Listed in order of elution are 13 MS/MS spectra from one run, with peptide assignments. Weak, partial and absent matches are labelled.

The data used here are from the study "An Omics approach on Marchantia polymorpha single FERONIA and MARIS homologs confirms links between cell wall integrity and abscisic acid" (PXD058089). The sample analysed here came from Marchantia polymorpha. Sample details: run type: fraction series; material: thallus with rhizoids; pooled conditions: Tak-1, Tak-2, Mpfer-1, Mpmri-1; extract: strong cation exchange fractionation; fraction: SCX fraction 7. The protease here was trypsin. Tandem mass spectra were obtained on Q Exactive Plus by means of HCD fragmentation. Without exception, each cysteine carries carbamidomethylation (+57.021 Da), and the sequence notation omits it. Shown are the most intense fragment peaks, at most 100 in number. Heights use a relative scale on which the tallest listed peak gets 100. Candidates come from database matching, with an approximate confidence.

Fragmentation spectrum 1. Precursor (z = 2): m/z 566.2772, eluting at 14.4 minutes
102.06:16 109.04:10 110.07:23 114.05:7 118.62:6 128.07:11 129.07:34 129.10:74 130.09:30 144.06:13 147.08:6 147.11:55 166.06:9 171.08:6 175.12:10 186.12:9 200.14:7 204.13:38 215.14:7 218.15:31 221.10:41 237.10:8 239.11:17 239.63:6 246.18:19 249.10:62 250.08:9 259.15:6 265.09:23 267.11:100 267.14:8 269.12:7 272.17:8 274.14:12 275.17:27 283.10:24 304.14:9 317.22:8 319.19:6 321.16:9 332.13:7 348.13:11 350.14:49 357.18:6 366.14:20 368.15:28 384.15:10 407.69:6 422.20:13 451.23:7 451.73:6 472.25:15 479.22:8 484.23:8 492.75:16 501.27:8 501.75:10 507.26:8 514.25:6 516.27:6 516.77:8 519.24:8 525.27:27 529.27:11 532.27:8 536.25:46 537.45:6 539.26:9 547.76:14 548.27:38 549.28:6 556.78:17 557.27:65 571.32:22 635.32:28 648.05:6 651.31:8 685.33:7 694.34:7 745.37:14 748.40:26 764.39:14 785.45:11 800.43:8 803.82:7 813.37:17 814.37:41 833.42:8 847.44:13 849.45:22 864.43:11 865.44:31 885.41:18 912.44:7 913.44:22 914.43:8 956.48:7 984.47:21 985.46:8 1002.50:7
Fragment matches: y1 (147.11), y2 (204.13), y3 (275.17), y4 (422.20), y5 (536.25), y6 (635.32), y7 (748.40), y8 (849.45), y9 (1002.50), y9++ (501.75), b2 (283.10), b3 (384.15), y1-H2O (129.10), y1-NH3 (130.09), y2-H2O (186.12), y5-CH4SO (472.25), y6-CH4SO (571.32), y8-CH4SO (785.45), y9-H2O++ (492.75), b2-H2O (265.09), b3-H2O (366.14), b4-H2O (479.22), a1 (102.06), precursor-H2O++ (557.27), Imm-H (110.07)
Top candidate: EH[Oxidation]TLVNM[Oxidation]AGK
Confidence: weak, 40%
Lower-ranked matches: -
Precursor neutral mass: 1130.540 Da

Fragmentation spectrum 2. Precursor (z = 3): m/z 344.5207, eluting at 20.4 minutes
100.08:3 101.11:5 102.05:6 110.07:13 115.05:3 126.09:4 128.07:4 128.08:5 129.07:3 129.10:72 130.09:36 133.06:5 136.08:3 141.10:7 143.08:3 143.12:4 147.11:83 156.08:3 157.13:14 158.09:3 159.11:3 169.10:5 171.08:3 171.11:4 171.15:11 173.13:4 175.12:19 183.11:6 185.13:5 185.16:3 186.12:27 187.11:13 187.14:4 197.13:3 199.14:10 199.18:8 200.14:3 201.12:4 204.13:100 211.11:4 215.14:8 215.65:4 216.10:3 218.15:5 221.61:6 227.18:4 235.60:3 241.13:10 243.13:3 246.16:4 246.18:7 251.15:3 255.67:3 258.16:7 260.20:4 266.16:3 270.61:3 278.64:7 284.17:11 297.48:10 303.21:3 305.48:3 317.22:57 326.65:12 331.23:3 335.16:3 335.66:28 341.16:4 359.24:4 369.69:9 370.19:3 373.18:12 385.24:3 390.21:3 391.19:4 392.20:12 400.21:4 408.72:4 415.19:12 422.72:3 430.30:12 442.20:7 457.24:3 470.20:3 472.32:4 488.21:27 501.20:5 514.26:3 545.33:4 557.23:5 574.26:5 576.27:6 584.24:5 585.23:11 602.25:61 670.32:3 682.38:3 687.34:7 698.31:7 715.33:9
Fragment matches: y1 (147.11), y2 (204.13), y3 (317.22), y3++ (159.11), y4 (430.30), y4++ (215.65), b2 (258.16), b3 (373.18), b4 (488.21), b5 (602.25), b6 (715.33), y1-H2O (129.10), y1-NH3 (130.09), y2-H2O (186.12), y2-NH3 (187.11), y8-NH3++ (457.24), b2-NH3 (241.13), b4-H2O (470.20), b4-H2O++ (235.60), b5-H2O (584.24), b5-NH3 (585.23), b6-NH3 (698.31), a5 (574.26), a6 (687.34), internal LG-CO (143.12), internal LG (171.11), internal LL-CO (199.18), internal LL (227.18), internal RDN[Deamidated]N (501.20), Imm-K (101.11)
Top candidate: TRDN[Deamidated]NLLGK
Confidence: strong, 90%
Lower-ranked matches: TRDNN[Deamidated]LLGK [very weak, 10%]
Cleavages seen: 7 of 8; Precursor neutral mass: 1030.540 Da

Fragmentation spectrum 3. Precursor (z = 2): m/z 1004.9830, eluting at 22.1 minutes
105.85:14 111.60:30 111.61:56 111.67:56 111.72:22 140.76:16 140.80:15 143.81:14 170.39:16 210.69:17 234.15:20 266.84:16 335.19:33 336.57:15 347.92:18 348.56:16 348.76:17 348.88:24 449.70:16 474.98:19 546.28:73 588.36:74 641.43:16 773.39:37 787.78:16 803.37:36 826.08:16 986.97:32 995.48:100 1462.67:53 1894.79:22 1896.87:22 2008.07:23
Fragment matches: y2 (234.15), y3 (335.19), y5 (546.28), y10 (995.48), y15++ (773.39), b8 (803.37), b15 (1462.67)
Top candidate: SSSSNPSRPLSTSSSPNTSK isolated at M+1
Confidence: strong, 90%
Lower-ranked matches: -
Cleavages seen: 6 of 19; From protein: RNA-binding S4 domain-containing protein (AXG93_522s1040, A0A176VVI9); Protein's organism: Marchantia polymorpha; Precursor neutral mass: 2007.951 Da (M+1 peak)

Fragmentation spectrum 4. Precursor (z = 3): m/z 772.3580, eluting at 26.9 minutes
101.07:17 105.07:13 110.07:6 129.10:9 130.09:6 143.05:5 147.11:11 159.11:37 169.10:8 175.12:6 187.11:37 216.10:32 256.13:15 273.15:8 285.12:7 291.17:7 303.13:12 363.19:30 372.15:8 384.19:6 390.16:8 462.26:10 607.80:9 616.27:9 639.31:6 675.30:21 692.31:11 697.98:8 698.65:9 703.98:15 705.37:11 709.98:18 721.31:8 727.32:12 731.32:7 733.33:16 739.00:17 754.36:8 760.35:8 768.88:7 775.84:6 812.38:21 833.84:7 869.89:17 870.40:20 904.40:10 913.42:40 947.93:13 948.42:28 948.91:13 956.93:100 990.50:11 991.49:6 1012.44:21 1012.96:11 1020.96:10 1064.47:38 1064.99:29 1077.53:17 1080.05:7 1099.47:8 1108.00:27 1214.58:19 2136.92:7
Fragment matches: y1 (147.11), y3 (363.19), y4 (462.26), y7 (705.37), y10 (990.50), y11 (1077.53), y12 (1214.58), y12++ (607.80), y15++ (768.88), y16++ (812.38), y17++ (869.89), y18++ (913.42), y19++ (956.93), y20++ (1020.96), y21++ (1064.47), y21+++ (709.98), y22++ (1108.00), y22+++ (739.00), b2 (187.11), y1-H2O (129.10), y1-NH3 (130.09), y15-NH3++ (760.35), y18-H2O++ (904.40), y19-H2O++ (947.93), y19-NH3++ (948.42), y20-NH3++ (1012.44), y22-NH3++ (1099.47), b2-H2O (169.10), b3-H2O (256.13), b4-H2O (384.19), a2 (159.11), internal SQ (216.10), internal SSQ-H2O (285.12), internal SSQ (303.13), Imm-Q (101.07), Imm-H (110.07)
Top candidate: VSSQSSDSANHHSGEVTAAVTDK isolated at M+1
Confidence: very strong, 99%
Lower-ranked matches: -
Cleavages seen: 15 of 22; From protein: PWWP domain-containing protein (AXG93_3309s1480, A0A176W5S8); Protein's organism: Marchantia polymorpha; Precursor neutral mass: 2314.052 Da (M+1 peak)

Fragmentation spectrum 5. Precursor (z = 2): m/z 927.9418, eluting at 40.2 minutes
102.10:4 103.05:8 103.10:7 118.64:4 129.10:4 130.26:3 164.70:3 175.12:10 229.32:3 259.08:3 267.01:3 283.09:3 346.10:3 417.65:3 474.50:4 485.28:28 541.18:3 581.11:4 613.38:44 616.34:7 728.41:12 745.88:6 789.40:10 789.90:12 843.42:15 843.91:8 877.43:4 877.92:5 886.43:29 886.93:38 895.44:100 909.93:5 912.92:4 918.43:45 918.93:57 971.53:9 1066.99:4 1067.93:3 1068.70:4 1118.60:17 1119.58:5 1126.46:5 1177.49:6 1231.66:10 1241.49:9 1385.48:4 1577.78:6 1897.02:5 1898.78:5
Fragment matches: y1 (175.12), y4 (485.28), y5 (613.38), y6 (728.41), y7 (843.42), y8 (971.53), y9 (1118.60), y10 (1231.66), y10++ (616.34), y13++ (745.88), y14 (1577.78), y14++ (789.40), b10 (1126.46), b11 (1241.49), b2-H2O (259.08), b3-H2O (346.10), precursor-CH4SO++ (895.44), precursor-H2O++ (918.43), precursor-NH3++ (918.93), y14++ 13C (789.90)
Top candidate: EM[Oxidation]SGSDIFKDDKPVNR isolated at M+1
Confidence: very strong, 99%
Lower-ranked matches: -
Cleavages seen: 10 of 15; Precursor neutral mass: 1853.869 Da (M+1 peak)

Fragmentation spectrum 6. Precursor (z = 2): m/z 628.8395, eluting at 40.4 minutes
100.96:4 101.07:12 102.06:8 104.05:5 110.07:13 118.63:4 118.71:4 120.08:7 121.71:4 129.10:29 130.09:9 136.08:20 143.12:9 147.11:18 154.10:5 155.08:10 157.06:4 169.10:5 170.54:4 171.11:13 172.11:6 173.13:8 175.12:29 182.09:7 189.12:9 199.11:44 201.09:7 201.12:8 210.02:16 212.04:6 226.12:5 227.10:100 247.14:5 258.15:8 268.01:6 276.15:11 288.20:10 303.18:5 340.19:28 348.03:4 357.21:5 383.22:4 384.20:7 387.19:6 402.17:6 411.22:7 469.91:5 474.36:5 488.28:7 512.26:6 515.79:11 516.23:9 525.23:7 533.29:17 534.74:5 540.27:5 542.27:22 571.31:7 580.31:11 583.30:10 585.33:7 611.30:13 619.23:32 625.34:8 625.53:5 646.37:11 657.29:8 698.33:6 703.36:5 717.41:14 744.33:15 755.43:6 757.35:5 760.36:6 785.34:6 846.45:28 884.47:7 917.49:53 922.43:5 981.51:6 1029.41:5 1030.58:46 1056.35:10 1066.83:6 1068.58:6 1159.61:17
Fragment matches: y1 (147.11), y2 (276.15), y4 (533.29), y5 (646.37), y6 (717.41), y7 (846.45), y8 (917.49), y9 (1030.58), y9++ (515.79), y10 (1159.61), y10++ (580.31), b2 (227.10), b3 (340.19), b4 (411.22), b5 (540.27), b6 (611.30), b9 (981.51), y1-H2O (129.10), y1-NH3 (130.09), y2-H2O (258.15), y3-H2O (387.19), y10-H2O++ (571.31), a2 (199.11), internal AE (201.09), Imm-E (102.06)
Top candidate: PEIAEAIKEEK
Confidence: very strong, 99%
Lower-ranked matches: -
Cleavages seen: 9 of 10; From protein: glutamate synthase (ferredoxin) (AXG93_3217s1470, A0A176VWF3); Protein's organism: Marchantia polymorpha; Precursor neutral mass: 1255.664 Da; Cleavage: one end was not made by the enzyme

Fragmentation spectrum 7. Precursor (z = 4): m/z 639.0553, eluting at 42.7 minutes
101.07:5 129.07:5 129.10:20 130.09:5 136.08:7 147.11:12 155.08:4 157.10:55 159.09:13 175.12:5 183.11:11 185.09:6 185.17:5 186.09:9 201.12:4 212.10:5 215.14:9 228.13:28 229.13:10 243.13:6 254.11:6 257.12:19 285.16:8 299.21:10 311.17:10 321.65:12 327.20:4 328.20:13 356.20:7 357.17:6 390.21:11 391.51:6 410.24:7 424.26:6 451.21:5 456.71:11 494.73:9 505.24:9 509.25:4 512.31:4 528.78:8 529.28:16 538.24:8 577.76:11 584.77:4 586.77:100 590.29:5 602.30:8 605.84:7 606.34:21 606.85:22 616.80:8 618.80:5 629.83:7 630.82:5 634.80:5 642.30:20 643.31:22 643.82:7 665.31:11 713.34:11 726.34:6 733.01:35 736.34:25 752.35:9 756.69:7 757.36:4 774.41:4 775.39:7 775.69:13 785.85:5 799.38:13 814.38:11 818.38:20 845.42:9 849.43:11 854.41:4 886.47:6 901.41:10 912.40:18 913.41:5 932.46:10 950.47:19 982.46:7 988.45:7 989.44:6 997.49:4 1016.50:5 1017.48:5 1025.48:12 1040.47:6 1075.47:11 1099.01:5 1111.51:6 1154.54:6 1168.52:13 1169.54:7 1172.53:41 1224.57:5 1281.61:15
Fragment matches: y1 (175.12), y3 (390.21), y4 (505.24), y5 (642.30), y5++ (321.65), y6 (713.34), y6++ (357.17), y7 (814.38), y8 (901.41), y8++ (451.21), y9 (988.45), y9++ (494.73), y10 (1075.47), y10++ (538.24), y11 (1172.53), y11++ (586.77), y11+++ (391.51), y12++ (643.31), y14++ (736.34), y20++ (1099.01), y20+++ (733.01), y21+++ (756.69), y22+++ (775.69), y23+++ (799.38), y24+++ (818.38), b2 (157.10), b3 (228.13), b4 (285.16), b5 (356.20), y11-H2O++ (577.76), y12-NH3++ (634.80), y22-NH3++ (1154.54), a2 (129.10), a5 (328.20), internal GA (129.07), internal PS (185.09), internal GAG (186.09), internal EL-CO (215.14), internal EL (243.13), internal GAGA (257.12), internal PERVED (726.34), Imm-Q (101.07)
Top candidate: VGAGAPERVEDGELPSSSTAHDQSR isolated at M+1
Confidence: very strong, 99%
Lower-ranked matches: -
Cleavages seen: 17 of 24; From protein: Cyclin-like domain-containing protein (AXG93_1154s1310, A0A176WRD5); Protein's organism: Marchantia polymorpha; Precursor neutral mass: 2552.192 Da (M+1 peak)

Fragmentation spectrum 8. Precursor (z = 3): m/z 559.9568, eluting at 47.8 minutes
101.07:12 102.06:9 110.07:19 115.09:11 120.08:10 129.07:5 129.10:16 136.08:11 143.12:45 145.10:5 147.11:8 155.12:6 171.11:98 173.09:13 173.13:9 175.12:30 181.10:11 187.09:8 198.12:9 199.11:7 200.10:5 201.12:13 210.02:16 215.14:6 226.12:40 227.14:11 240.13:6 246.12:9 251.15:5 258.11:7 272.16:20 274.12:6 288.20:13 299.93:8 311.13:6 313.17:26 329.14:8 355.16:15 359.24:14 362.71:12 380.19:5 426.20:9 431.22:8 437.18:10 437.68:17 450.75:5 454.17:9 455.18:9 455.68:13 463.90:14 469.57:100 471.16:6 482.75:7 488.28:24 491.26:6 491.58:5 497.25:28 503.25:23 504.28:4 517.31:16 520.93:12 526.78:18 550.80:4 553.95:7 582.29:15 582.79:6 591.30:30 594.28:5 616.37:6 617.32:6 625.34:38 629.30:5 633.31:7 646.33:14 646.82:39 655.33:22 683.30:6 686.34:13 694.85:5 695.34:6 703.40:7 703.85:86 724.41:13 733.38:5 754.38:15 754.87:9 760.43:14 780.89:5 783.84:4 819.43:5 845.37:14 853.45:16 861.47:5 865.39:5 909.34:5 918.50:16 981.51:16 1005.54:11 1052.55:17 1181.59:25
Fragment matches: y1 (175.12), y2 (288.20), y3 (359.24), y4 (488.28), y5 (625.34), y5++ (313.17), y6 (724.41), y6++ (362.71), y7 (853.45), y8 (981.51), y8++ (491.26), y9 (1052.55), y9++ (526.78), y10 (1181.59), y10++ (591.30), y11++ (655.33), y12++ (703.85), y12+++ (469.57), y13++ (754.38), y13+++ (503.25), b2 (171.11), b3 (272.16), y8-NH3++ (482.75), y10-H2O++ (582.29), y10-NH3++ (582.79), y11-H2O++ (646.33), y11-NH3++ (646.82), y12-H2O++ (694.85), y12-NH3++ (695.34), y14-H2O++ (780.89), a2 (143.12), precursor-H2O+++ (553.95), internal AT-CO (145.10), internal AT (173.09), internal TP-H2O (181.10), internal PQ-CO (198.12), internal TP (199.11), internal AQ (200.10), internal PQ (226.12), internal QQ[Deamidated] (258.11), internal QQ[Deamidated]A (329.14), internal PQQ[Deamidated] (355.16), internal PQQ[Deamidated]A (426.20), internal PQQ[Deamidated]AQE (683.30), Imm-Q (101.07), Imm-E (102.06), Imm-H (110.07)
Top candidate: VATPQQ[Deamidated]AQEVHEAIR
Confidence: very strong, 98%
Lower-ranked matches: -
Cleavages seen: 13 of 14; From protein: Triosephosphate isomerase (AXG93_1154s1870, A0A176WT02); Protein's organism: Marchantia polymorpha; Precursor neutral mass: 1676.849 Da

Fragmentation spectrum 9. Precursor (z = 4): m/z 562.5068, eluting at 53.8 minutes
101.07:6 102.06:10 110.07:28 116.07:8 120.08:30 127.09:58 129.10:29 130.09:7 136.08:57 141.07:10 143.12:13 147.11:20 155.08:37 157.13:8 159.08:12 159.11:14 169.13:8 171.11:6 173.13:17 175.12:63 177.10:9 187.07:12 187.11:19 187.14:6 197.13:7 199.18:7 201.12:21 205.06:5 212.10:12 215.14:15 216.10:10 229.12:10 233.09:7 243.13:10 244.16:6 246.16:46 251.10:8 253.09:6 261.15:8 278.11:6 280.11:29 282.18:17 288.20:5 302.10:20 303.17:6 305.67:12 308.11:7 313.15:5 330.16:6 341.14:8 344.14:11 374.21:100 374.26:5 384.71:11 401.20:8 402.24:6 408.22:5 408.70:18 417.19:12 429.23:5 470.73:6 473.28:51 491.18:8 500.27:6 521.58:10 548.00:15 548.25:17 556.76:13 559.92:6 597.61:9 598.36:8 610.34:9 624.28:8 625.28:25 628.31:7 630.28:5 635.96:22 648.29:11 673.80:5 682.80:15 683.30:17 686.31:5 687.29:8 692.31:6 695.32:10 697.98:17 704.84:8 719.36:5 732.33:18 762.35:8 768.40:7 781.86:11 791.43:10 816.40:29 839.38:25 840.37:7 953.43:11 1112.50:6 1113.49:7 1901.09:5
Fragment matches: y1 (175.12), y2 (288.20), y3 (402.24), y4 (473.28), y5 (610.34), y5++ (305.67), y7 (768.40), y7++ (384.71), y9++ (470.73), y11 (1112.50), y11++ (556.76), y12++ (625.28), y12+++ (417.19), y13++ (682.80), y14++ (732.33), y15++ (781.86), y15+++ (521.58), y16++ (839.38), y16+++ (559.92), y17+++ (597.61), y18++ (953.43), y18+++ (635.96), y20+++ (697.98), y21++++ (548.00), b2 (155.08), b3 (212.10), b4 (341.14), y13-H2O++ (673.80), a2 (127.09), a4 (313.15), internal GED (302.10), internal DLD (344.14), Imm-E (102.06), Imm-H (110.07), y21++++ 13C (548.25), y13++ 13C (683.30), y11 13C (1113.49)
Top candidate: GPGEDLDVVDHGDGDASHANLR isolated at M+1
Confidence: very strong, 99%
Lower-ranked matches: -
Cleavages seen: 18 of 21; Precursor neutral mass: 2245.998 Da (M+1 peak)

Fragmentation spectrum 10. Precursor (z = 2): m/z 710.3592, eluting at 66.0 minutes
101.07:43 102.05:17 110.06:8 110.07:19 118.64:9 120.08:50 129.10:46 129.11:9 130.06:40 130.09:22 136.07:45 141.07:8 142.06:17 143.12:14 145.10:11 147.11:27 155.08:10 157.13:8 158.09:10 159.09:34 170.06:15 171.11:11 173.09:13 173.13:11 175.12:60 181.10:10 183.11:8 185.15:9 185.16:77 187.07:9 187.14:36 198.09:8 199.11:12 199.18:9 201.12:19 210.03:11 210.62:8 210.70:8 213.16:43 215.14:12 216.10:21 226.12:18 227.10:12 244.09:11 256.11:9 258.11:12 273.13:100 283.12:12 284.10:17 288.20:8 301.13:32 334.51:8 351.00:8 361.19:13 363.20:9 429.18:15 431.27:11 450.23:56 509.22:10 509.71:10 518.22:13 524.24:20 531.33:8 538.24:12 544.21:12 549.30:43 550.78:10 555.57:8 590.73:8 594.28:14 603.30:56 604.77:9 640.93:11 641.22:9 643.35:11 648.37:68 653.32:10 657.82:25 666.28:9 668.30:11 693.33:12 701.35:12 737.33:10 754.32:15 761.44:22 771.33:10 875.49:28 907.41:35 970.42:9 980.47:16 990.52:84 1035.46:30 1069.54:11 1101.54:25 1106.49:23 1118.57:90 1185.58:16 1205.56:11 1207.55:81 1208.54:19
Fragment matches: y1 (175.12), y3 (363.20), y4 (450.23), y5 (549.30), y6 (648.37), y7 (761.44), y8 (875.49), y9 (990.52), y10 (1118.57), b2 (301.13), b3 (429.18), b4 (544.21), y1-NH3 (158.09), y10-NH3 (1101.54), y10-H2O++ (550.78), b2-H2O (283.12), b2-NH3 (284.10), b5-NH3 (641.22), b6-NH3 (754.32), a2 (273.13), Imm-Q (101.07), Imm-W (159.09)
Top candidate: NWQDNIVVSSTR isolated at M+1
Confidence: very strong, 99%
Lower-ranked matches: -
Cleavages seen: 9 of 11; Precursor neutral mass: 1418.704 Da (M+1 peak)

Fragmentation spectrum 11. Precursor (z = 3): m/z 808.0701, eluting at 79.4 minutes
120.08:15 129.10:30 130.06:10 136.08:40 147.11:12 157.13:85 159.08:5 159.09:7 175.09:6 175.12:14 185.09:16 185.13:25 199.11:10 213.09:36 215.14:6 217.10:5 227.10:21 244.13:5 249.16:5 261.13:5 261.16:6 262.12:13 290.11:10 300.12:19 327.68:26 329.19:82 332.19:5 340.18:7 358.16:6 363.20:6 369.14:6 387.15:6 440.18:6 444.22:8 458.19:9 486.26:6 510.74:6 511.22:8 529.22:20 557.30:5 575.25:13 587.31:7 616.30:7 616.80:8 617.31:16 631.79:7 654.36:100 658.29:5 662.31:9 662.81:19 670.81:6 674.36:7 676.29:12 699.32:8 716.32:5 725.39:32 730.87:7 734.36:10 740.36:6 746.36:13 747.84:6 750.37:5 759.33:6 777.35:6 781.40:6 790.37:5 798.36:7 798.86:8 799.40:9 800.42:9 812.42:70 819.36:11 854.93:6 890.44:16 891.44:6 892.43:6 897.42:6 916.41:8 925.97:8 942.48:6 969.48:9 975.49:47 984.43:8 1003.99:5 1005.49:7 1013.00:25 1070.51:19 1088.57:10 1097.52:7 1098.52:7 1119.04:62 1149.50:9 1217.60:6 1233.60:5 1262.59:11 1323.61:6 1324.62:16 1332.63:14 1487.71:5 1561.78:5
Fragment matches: y1 (175.12), y3 (329.19), y4 (444.22), y5 (557.30), y6 (654.36), y6++ (327.68), y7 (725.39), y7++ (363.20), y8 (812.42), y9 (975.49), y10 (1088.57), y12 (1332.63), y13++ (730.87), y14 (1561.78), y14++ (781.40), y15++ (854.93), y16++ (890.44), y17++ (925.97), y18++ (969.48), y19++ (1013.00), y20++ (1070.51), y21++ (1119.04), y21+++ (746.36), b2 (185.13), y19-H2O++ (1003.99), a2 (157.13), internal SA (159.08), internal PD-CO (185.09), internal PD (213.09), internal KD (244.13), internal PDS (300.12), internal DEL (358.16), internal PDSS (387.15), internal PDSSA (458.19), internal KDEL (486.26), internal PDSSAA (529.22), Imm-F (120.08), Imm-Y (136.08)
Top candidate: AIPDSSAAFTKDELYSAPLDGPR isolated at M+1
Confidence: very strong, 99%
Lower-ranked matches: -
Cleavages seen: 19 of 22; Precursor neutral mass: 2421.188 Da (M+1 peak)

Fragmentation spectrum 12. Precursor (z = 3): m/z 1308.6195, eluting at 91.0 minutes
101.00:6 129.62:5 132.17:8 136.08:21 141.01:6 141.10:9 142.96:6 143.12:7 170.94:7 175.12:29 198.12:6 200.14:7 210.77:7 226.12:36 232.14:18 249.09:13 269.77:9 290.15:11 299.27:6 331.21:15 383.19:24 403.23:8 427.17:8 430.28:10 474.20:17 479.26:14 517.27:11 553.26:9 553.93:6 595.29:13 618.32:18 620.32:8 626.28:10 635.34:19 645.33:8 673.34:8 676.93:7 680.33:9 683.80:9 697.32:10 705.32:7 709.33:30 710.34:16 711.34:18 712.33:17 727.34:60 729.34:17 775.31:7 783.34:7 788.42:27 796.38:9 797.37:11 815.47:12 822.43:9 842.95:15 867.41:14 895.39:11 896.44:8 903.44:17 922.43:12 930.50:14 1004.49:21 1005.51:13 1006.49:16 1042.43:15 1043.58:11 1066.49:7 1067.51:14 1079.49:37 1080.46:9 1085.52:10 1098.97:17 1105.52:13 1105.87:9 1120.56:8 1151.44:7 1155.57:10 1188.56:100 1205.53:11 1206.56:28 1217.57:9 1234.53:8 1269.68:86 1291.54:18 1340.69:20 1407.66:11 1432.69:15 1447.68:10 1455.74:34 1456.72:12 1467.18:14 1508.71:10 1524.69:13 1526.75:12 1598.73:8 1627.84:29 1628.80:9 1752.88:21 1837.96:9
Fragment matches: y1 (175.12), y2 (232.14), y3 (331.21), y4 (430.28), y8 (815.47), y9 (930.50), y10 (1043.58), y12 (1269.68), y12++ (635.34), y13 (1340.69), y14 (1455.74), y16 (1627.84), b9 (1079.49), b11 (1291.54), b16++ (895.39), b18++ (1042.43), b19++ (1098.97)
Top candidate: FSMVEEEARPDPNGTEFM[Oxidation]IVTADAPELDASNLVVGR isolated at M+1
Confidence: strong, 90%
Lower-ranked matches: -
Cleavages seen: 16 of 35; From protein: PPIase cyclophilin-type domain-containing protein (Mp_6g17300, A0AAF6BSZ6); Protein's organism: Marchantia polymorpha; Precursor neutral mass: 3922.837 Da (M+1 peak)

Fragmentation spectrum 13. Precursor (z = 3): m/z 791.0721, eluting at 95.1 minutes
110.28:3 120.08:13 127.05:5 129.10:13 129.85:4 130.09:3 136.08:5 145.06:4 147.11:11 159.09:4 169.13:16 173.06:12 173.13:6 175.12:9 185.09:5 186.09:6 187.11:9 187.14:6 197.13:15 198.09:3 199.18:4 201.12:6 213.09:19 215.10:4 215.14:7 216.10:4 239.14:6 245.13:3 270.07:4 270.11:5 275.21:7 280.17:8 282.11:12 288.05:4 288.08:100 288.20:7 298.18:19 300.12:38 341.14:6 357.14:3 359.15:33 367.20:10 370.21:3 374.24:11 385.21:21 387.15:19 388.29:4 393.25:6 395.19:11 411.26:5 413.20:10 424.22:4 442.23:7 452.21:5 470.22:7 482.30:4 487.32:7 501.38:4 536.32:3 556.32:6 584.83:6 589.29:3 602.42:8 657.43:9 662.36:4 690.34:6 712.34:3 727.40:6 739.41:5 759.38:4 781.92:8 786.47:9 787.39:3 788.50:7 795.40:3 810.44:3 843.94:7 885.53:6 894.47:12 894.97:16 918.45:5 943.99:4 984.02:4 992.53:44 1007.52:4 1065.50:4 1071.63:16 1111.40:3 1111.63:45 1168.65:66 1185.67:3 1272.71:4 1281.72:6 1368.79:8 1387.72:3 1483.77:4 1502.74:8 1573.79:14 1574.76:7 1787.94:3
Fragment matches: y1 (147.11), y2 (275.21), y3 (388.29), y4 (501.38), y5 (602.42), y6 (788.50), y8 (1071.63), y8++ (536.32), y9 (1185.67), y10 (1272.71), y11 (1387.72), y12 (1502.74), y13 (1573.79), y13++ (787.39), y14++ (843.94), y15 (1787.94), y15++ (894.47), y16++ (943.99), y17++ (992.53), b2 (173.06), b3 (288.08), b4 (387.15), y1-H2O (129.10), y1-NH3 (130.09), y9-NH3 (1168.65), y9-NH3++ (584.83), y17-NH3++ (984.02), b3-H2O (270.07), a2 (145.06), a4 (359.15), internal PVT-H2O (280.17), internal PVT (298.18), internal PVTI (411.26), internal PWW (470.22), internal PVTIA (482.30), Imm-W (159.09), y15++ 13C (894.97)
Top candidate: N[Deamidated]GDVPVTIADDSNPWWTLLKK isolated at M+1
Confidence: strong, 90%
Lower-ranked matches: -
Cleavages seen: 18 of 20; Precursor neutral mass: 2370.194 Da (M+1 peak)